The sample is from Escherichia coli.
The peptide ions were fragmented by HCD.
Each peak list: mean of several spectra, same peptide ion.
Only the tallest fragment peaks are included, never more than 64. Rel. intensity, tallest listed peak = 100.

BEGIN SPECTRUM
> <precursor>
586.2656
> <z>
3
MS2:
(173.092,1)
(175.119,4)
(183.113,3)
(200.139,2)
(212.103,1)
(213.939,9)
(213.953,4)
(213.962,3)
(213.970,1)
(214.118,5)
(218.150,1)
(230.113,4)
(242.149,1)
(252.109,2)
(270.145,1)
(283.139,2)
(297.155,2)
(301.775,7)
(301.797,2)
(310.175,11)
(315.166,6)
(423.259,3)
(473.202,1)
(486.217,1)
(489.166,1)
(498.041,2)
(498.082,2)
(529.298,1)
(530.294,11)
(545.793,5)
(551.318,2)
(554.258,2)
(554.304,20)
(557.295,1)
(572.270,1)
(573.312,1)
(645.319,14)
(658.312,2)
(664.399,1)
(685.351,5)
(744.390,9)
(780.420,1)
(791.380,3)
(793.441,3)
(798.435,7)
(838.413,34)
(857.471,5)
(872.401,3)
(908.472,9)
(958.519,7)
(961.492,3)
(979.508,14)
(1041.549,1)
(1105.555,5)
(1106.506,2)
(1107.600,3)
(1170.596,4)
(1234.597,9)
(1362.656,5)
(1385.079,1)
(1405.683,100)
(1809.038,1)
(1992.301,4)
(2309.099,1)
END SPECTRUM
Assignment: AAAT(ph)QEM(ox)TLVDTPNAK, 95%
Theoretical neutral mass: 1755.7750 Da | Explained intensity: 23% | Cleavages seen: 10 of 15 | Source protein: Proline--tRNA ligase (proS, P16659) | Residues: 246-261 | Order not fixed by the main ion series: T12-N14, A15-K16
Assigned peaks:
218.15	y2
530.29	y5
645.32	y6
744.39	y7
857.47	y8
958.52	y9
1105.56	y10
1234.60	y11
1362.66	y12
214.12	b3
200.14	y2-H2O
315.17	y3-NH3
1041.55	y10-CH4SO
1170.60	y11-CH4SO
297.16	b4-H3PO4
554.26	b6-H3PO4
283.14	internal PNA